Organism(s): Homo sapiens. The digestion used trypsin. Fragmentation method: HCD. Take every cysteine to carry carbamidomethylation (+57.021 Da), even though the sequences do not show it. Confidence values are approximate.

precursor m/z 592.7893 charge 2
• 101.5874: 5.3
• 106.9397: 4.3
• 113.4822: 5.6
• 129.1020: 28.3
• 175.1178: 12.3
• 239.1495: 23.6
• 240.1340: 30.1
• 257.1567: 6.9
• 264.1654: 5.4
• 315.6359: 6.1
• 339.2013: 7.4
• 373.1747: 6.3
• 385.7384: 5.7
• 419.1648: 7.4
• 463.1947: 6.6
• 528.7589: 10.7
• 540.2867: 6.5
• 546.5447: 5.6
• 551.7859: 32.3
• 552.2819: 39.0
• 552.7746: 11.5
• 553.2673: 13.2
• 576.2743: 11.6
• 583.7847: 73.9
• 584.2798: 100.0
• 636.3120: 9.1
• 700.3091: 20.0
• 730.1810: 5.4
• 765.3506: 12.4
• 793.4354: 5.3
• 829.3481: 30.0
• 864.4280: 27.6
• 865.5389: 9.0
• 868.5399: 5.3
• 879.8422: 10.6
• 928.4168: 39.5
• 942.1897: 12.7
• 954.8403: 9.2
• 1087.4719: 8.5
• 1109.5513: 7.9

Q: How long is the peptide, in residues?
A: Number of residues: 9.

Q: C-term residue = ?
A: Arginine (R).

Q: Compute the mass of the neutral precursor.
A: 1183.564 Da, i.e. (m/z − 1.00728) × 2.

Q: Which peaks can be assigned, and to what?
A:
* 175.1178 = y1
* 553.2673 = y4
* 700.3091 = y5
* 829.3481 = y6
* 928.4168 = y7
* 528.7589 = y8 2+
* 257.1567 = b2
* 636.3120 = y5-CH4SO
* 765.3506 = y6-CH4SO
* 239.1495 = b2-H2O
* 240.1340 = b2-NH3
* 339.2013 = b3-NH3
* 583.7847 = prec-H2O 2+
* 584.2798 = prec-NH3 2+

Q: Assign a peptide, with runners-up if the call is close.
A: QKVEM[Oxidation]SYQR (99%)

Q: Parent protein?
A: UMP-CMP kinase 2, mitochondrial (CMPK2, Q5EBM0), residues 408 to 416.

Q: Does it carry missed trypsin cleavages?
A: Missed after K2; count 1.

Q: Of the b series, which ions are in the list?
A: b2.